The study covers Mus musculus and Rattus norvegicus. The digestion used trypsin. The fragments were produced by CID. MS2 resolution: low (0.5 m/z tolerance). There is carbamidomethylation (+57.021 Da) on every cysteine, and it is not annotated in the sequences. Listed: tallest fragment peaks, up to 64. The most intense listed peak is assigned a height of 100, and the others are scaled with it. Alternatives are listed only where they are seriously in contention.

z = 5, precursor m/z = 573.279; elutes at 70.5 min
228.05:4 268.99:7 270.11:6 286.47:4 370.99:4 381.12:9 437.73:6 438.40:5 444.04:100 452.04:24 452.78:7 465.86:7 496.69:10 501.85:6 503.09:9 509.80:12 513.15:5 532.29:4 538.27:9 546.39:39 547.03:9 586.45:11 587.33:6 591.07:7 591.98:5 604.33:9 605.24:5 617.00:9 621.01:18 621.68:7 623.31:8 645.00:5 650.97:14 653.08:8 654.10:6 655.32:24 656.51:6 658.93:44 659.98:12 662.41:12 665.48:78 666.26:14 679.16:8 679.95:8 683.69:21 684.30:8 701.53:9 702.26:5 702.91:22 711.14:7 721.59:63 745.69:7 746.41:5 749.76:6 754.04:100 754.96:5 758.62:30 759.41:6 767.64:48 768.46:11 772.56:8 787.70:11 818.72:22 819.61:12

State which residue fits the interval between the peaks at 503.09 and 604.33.
The step is 101.24; threonine (T) has residue mass 101.05 and matches it.

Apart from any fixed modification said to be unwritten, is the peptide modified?
No, none to report.

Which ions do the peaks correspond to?
ion	m/z
y8++	509.80
y10++ +IT	617.00
y11++ +P	665.48
y14+++ +PPI	546.39
y17+++ +LSH	658.93
y20+++ +PGM	754.04
y21+++ +T	787.70
b2 +IN	228.05
b4 +FQ	503.09
b5 +T	604.33
b12++	662.41
b14++ +PI	767.64
b6-NH3 or y5-NH3	684.30
b6 or y5	701.53
y19+++ or y12++	721.59
b14-H2O++ or b7	758.62

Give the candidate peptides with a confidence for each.
INFQTPGMLSHPPIPITDMAEHMER (confident, 99%)

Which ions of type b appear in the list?
b2, b4, b5, b12 and b14.

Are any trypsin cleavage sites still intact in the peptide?
None.